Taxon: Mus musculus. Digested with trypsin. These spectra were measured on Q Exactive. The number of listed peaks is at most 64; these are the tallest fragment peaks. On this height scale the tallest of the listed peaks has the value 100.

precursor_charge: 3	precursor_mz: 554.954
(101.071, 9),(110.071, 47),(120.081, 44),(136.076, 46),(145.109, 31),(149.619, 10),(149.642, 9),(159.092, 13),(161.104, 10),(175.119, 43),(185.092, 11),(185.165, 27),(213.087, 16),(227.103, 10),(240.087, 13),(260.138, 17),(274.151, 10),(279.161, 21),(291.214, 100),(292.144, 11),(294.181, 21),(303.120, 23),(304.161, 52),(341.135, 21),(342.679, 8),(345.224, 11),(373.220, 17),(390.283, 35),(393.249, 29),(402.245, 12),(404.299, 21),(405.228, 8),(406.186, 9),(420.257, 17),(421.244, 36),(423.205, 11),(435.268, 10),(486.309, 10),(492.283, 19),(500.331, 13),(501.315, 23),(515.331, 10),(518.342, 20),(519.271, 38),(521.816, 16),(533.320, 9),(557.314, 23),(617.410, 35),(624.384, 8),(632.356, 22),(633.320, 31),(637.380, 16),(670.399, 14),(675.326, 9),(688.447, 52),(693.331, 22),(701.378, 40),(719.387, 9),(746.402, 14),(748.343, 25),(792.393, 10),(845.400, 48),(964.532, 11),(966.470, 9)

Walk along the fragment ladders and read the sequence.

The precursor ion (m/z 554.954, charge 3+) has a neutral mass of 1661.840 Da.

Series: y; read from: C-terminus; start: water plus a proton (19.018):
y1 175.119: +156.101 = R
y2 304.161: +129.042 = E
y? 633.320: +329.159 = a stretch that the mass alone does not identify
y? 748.343: +115.023 = D
y? 845.400: +97.057 = P
Step from the final y ion to the whole peptide (MH+): 817.45 = a stretch that the mass alone does not identify

Stepping through the b ions from the N-terminus, beginning from a proton (1.007):
b1 292.144: +291.137 = M(+15.99) with the terminal +144.10
b2 405.228: +113.084 = L/I
b3 519.271: +114.043 = N
b4 632.356: +113.085 = L/I
b5 719.387: +87.031 = S

Given the precursor mass, the b ion at 719.387 and the y ion at 845.400 break bonds that are 99.07 apart: V

What the steps support is [+144.1021]-M[+15.9949]LNLSVPD[329.159 Da]ER; they leave the rest open. I and L are not distinguished.

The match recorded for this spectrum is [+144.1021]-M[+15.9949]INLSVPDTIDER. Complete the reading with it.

The gap of 329.159 is TID, calculated 329.159.
Peptide mass: 1661.842 Da (calculated).

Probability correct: 99%
Labelled peaks:
mz,ion
145.11,tag ion
175.12,y1
292.14,b1
304.16,y2
405.23,b2
423.21,y7 2+
519.27,b3
632.36,b4
633.32,y5
701.38,b5-H2O
719.39,b5
748.34,y6
845.40,y7